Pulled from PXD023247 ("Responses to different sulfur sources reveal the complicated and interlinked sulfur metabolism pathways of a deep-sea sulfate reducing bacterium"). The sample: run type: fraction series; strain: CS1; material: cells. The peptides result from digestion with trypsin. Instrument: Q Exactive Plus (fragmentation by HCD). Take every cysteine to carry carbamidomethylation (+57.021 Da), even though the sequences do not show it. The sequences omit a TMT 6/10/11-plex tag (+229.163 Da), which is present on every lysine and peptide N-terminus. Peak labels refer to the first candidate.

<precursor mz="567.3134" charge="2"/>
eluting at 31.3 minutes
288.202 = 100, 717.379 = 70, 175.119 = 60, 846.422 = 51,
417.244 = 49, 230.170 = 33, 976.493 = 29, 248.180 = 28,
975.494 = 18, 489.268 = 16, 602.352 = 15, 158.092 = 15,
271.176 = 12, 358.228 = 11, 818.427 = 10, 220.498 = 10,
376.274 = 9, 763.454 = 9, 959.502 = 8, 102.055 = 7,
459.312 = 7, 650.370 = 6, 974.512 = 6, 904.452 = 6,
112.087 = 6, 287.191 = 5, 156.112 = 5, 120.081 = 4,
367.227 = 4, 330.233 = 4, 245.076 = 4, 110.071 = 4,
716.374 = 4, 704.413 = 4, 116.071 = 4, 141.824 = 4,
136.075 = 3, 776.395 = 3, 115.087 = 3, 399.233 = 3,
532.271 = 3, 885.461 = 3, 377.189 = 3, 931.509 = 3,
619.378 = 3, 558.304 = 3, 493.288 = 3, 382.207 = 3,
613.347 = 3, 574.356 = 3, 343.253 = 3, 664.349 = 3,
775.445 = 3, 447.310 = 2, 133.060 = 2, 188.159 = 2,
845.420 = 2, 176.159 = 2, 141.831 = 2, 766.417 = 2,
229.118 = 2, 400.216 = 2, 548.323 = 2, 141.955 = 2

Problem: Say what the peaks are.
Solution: 175.119 is y(1), 288.202 is y(2), 417.244 is y(3), 532.271 is y(4), 776.395 is y(6), 287.191 is b(1), 358.228 is b(2), 489.268 is b(3), 602.352 is b(4), 717.379 is b(5), 846.422 is b(6), 959.502 is b(7), 158.092 is y(1)-NH3, 271.176 is y(2)-NH3, 399.233 is y(3)-H2O, 400.216 is y(3)-NH3, 330.233 is a(2), 574.356 is a(4), 818.427 is a(6), 931.509 is a(7), 558.304 is prec-H2O(2+), 229.118 is int(LD), 245.076 is int(DE), 102.055 is imm. E, 112.087 is imm. R-NH3, 230.170 is tag ion

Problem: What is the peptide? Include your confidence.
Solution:
- GAMLDELR (very strong)